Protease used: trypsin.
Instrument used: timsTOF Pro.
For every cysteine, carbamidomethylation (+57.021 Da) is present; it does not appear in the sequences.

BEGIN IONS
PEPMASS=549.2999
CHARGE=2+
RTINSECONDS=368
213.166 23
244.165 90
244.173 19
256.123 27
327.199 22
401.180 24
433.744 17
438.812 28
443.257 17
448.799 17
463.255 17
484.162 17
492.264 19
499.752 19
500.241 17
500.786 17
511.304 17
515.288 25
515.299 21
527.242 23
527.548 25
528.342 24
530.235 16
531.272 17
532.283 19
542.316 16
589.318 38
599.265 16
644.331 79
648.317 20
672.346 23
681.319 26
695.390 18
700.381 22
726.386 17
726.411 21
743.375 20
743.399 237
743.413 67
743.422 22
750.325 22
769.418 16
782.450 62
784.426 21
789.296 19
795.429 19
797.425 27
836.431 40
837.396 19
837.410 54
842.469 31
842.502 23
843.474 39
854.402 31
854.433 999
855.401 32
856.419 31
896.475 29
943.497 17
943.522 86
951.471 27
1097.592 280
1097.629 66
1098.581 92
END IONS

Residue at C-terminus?
Lysine, K.

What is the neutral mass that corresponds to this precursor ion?
Multiplying (m/z − 1.00728) by 2 gives a neutral mass of 1096.585 Da.

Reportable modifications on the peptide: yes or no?
The answer is no.

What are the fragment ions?
y2 +PK (244.165), y4 +RD (515.299), y5 +E (644.331), y6 +V (743.399), y7 +V (842.469), y8 +T (943.522), b8 (854.433), b9 +P (951.471), y6-NH3 (726.386), y8-H2O²⁺ (463.255), b8-H2O (836.431), b8-NH3 (837.410), prec (1097.592), int(VERD) (500.241)

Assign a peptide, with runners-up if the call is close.
1. GPTVVERDPK (confidence 99%)

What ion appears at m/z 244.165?
The ion at m/z 244.165 is y2, corresponding to the last 2 residues (PK), charge 1+.